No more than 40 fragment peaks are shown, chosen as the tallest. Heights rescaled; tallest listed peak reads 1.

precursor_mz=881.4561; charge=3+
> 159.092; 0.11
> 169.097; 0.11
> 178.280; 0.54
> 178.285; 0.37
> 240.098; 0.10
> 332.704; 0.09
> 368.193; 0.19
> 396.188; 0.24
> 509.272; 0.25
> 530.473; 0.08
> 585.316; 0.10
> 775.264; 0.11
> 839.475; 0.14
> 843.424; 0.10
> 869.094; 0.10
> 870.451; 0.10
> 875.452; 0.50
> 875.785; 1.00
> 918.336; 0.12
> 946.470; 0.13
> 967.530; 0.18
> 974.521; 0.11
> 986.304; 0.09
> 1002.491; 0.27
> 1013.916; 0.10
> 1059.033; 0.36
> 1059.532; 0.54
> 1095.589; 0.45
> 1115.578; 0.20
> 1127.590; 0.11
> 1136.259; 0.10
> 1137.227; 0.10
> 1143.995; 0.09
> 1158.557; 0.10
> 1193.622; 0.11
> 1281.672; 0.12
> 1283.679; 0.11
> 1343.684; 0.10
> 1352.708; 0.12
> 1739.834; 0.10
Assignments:
839.475 y9
967.530 y11 +GA
1095.589 y13 +GA
1281.672 y14 +W
1352.708 y15 +A
1002.491 y21²⁺
1059.033 y22²⁺ +L
1115.578 y23²⁺ +I
1193.622 y25²⁺ +GV
1127.590 b11
240.098 b2-NH3
396.188 b4-NH3
509.272 b5-NH3
1343.684 b13-H2O
875.452 prec-H2O³⁺
875.785 prec-NH3³⁺
159.092 imm W
1059.532 y22²⁺ 13C
Putative peptide: QQGVILNMAATYAWGAGAGVVHSAAAK [probable]
Modifications: none
Molecular formula: C117H184N34O34S
Theoretical neutral mass: 2641.3435 Da
Intensity explained: 62%
Cleavages seen: 10 of 26
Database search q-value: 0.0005
Residues whose order the peaks leave open: G3-V4, N7-T11, G15-A16, G17-A18, G19-K27

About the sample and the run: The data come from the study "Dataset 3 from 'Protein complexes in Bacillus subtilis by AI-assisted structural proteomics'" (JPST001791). Source species: Bacillus subtilis subsp. subtilis str. 168. Recorded for this sample: strain: 168; material: cells, soluble proteome; treatment: in-cell crosslinking with DSSO; extract: crosslinked peptides enriched by cation exchange and size exclusion chromatography. Digestion of the proteins employed trypsin. Spectra were acquired on Orbitrap Fusion Lumos.